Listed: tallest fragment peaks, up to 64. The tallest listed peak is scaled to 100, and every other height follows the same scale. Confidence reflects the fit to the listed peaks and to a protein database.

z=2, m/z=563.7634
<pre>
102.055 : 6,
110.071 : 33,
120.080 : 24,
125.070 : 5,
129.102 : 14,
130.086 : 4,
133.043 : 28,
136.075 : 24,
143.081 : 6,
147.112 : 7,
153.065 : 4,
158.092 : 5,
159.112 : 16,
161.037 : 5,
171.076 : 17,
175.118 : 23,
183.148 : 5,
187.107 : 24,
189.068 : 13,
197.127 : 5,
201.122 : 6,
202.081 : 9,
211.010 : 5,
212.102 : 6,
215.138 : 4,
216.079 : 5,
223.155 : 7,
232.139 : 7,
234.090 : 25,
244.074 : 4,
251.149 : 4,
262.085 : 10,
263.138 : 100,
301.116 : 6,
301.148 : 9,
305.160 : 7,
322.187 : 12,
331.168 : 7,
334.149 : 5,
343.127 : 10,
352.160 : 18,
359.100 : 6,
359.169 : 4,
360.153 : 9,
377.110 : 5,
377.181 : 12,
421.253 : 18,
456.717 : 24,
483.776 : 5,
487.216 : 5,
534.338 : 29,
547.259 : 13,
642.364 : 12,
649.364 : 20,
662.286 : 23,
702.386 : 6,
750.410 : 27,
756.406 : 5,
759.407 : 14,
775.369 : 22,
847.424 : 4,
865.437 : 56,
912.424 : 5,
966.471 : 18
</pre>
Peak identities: 110.071 (imm H); 456.717 (y7++); 187.107 (a2); 662.286 (y5); 175.118 (y1); 775.369 (y6); 352.160 (b3); 547.259 (y4); 232.139 (y2); 102.055 (imm E); 912.424 (y7); 334.149 (b3-H2O); 158.092 (y1-NH3)
Candidate sequences:
  DVHIDWEGR: firm, 99%
Formula: C49H71N15O16
Share of listed intensity explained: 24%
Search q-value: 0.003
Source protein: Fasciclin-2-like isoform X1 (LOC116302270, A0A6P8ILU3)
Precursor neutral mass: 1125.512 Da
Specificity: one end was not made by the enzyme
Order not shown by the fragments: D1-V2, W6-E7

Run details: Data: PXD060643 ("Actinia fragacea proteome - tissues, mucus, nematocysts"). Material from Actinia fragacea was analysed. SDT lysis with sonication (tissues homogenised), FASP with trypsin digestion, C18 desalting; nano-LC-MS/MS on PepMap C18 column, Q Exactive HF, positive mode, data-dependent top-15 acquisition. Experimental condition: extract: SDT buffer protein extract, trypsin digest. Enzymatic digestion was performed using trypsin. MS instrument: Q Exactive HF | fragmentation: HCD.